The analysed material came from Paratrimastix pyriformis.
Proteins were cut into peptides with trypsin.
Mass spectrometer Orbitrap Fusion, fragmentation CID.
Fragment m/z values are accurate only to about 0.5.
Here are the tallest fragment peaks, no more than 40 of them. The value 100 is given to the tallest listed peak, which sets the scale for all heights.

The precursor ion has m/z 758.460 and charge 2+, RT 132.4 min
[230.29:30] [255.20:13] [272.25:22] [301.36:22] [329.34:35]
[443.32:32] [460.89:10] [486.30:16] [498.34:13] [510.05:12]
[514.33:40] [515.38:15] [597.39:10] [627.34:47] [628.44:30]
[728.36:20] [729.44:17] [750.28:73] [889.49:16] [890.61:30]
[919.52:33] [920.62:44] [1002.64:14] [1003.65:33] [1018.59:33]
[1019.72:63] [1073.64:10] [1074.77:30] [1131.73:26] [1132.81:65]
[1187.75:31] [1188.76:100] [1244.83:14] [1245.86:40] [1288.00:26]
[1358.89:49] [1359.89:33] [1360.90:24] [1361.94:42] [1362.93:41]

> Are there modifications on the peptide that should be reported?
Yes, report a TMT 6/10/11-plex tag on the N-terminus.

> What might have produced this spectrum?
(tmt)-VNALEYVIIPR
Confidence in the match: 99%

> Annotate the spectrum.
272.25: y2
498.34: y4
597.39: y5
889.49: y7
1002.64: y8
1073.64: y9
1187.75: y10
329.34: b1
443.32: b2
514.33: b3
627.34: b4
919.52: b6
1018.59: b7
1131.73: b8
1244.83: b9
255.20: y2-NH3
301.36: a1
486.30: a3
750.28: prec-NH3++
515.38: b3 M+1